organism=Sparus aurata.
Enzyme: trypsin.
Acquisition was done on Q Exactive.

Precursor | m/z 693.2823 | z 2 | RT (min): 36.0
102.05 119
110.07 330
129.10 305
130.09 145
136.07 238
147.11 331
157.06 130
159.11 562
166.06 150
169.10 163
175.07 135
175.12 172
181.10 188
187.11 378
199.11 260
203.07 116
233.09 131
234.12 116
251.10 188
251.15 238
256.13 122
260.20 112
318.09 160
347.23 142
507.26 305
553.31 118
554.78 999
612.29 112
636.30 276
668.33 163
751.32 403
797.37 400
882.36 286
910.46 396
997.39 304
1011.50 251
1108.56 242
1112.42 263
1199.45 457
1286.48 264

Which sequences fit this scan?
VSSDDMDEC[Carbamidomethyl]SLK, confident, 99%

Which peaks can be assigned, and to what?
{"102.05": "immonium E", "129.10": "y1-H2O", "130.09": "y1-NH3", "147.11": "y1", "157.06": "internal SS-H2O", "159.11": "a2", "169.10": "b2-H2O", "175.07": "internal SS", "187.11": "b2", "203.07": "internal SD", "256.13": "b3-H2O", "260.20": "y2", "318.09": "internal SDD", "347.23": "y3", "507.26": "y4", "636.30": "y5", "751.32": "y6", "882.36": "y7", "997.39": "y8", "1112.42": "y9", "1199.45": "y10", "1286.48": "y11"}
Apparently also in the isolation window: YDPTIEDSYRK [z=2] - y4 553.31, y5 668.33, y6 797.37, y7 910.46, y8 1011.50, y9 1108.56